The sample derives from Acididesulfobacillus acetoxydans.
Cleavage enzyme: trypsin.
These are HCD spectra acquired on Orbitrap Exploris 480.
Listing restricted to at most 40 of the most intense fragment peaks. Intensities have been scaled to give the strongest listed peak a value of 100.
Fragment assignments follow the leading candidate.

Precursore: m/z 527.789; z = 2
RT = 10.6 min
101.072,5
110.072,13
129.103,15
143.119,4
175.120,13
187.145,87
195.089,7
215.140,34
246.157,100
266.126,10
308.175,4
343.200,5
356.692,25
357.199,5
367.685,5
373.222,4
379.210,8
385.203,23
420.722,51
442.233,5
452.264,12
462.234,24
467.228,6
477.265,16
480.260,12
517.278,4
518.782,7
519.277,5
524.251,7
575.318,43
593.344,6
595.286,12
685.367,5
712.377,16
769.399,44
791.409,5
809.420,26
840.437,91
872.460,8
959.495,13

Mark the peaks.
175.120 = y1 +R, 246.157 = y2 +A, 462.234 = y4 +TD, 575.318 = y5 +L, 712.377 = y6 +H, 356.692 = y6++, 769.399 = y7 +G, 385.203 = y7++, 840.437 = y8 +A, 420.722 = y8++, 477.265 = y9++ +L, 215.140 = b2 +TL, 343.200 = b4 +AG, 480.260 = b5 +H, 593.344 = b6 +L, 809.420 = b8 +TD, 791.409 = b8-H2O, 187.145 = a2, 452.264 = a5, 518.782 = p-H2O++, 519.277 = p-NH3++, 195.089 = internal GH, 266.126 = internal AGH, 308.175 = internal GHL, 379.210 = internal LAGH, 467.228 = internal HLTD, 110.072 = imm. H

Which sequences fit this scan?
1. TLAGHLTDAR | very high, 99%

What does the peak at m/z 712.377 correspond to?
The ion at m/z 712.377 is y6, corresponding to the last 6 residues (HLTDAR), charge 1+.